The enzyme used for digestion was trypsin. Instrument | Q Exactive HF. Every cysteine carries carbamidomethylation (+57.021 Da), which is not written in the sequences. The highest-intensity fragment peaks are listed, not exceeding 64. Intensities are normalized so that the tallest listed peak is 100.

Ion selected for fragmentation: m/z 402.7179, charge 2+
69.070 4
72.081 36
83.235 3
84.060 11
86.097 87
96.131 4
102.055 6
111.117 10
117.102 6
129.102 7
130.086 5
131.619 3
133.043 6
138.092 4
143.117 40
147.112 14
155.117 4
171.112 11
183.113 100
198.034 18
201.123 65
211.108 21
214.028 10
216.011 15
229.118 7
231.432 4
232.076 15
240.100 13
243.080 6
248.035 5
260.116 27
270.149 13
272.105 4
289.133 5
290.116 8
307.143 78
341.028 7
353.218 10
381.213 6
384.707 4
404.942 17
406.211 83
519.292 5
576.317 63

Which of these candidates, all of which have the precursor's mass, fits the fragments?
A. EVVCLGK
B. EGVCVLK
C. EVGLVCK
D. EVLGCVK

Option C.

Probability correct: 0.95
Explained peaks: imm V 72.081, imm L/I 86.097, a1 102.055, y1-H2O 129.102, y1-NH3 130.086, imm C(cam) 133.043, internal GL-CO 143.117, y1 147.112, internal GL 171.112, a2 201.123, b2-H2O 211.108, b2 229.118, y2-H2O 289.133, y2-NH3 290.116, y2 307.143, b4-H2O 381.213, y3 406.211, y4 519.292, y5 576.317